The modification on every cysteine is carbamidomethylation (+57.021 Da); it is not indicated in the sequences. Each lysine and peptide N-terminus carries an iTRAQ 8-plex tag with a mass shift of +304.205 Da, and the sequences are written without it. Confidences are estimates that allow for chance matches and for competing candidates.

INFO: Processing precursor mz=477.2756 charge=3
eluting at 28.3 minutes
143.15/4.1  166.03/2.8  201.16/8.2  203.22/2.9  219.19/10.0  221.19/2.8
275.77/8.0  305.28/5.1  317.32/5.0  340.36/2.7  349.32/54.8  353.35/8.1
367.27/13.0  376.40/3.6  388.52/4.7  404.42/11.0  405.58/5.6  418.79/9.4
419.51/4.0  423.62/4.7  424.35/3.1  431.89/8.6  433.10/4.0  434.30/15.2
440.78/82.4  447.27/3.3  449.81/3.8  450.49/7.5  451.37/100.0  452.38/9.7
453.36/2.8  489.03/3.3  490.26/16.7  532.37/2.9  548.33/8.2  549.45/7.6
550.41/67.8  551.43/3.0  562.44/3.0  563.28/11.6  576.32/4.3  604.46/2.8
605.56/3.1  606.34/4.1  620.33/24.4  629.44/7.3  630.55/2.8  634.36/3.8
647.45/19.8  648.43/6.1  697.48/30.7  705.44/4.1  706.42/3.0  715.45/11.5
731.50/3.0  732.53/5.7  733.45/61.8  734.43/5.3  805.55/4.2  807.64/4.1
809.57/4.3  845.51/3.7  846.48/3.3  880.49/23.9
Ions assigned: 451.37 y1 +K | 550.41 y2 +V | 275.77 y2²⁺ | 697.48 y3 +M[Oxidation] | 349.32 y3²⁺ | 563.28 b2 +EE | 620.33 b3 +G | 733.45 b4 +I | 367.27 b4²⁺ | 880.49 b5 +M[Oxidation] | 440.78 b5²⁺ | 490.26 b6²⁺ +V | 532.37 y2-H2O | 715.45 b4-H2O | 431.89 b5-H2O²⁺ | 434.30 b1 or y5²⁺ | 452.38 y1 iso1 | 551.43 y2 iso1 | 734.43 b4 iso1
Call: EEGIM[Oxidation]VK
Reliability: 99%
Alternative assignments: none
Modified residues: oxidation on M5; Molecular formula: C48[13C]14H108N14[15N]2O19S; Monoisotopic mass: 1428.8108 Da; Error: -4.1 ppm; Cleavages seen: 5 of 6; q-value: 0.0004

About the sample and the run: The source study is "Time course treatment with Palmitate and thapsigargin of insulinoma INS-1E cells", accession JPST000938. Derived from Rattus rattus. Conditions of this sample: material: INS-1E insulinoma cells; strain: INS-1E. Digestion enzyme: trypsin. Fragmentation was carried out by CID, with LTQ Orbitrap Velos as the instrument. MS2 resolution: low (0.5 m/z tolerance).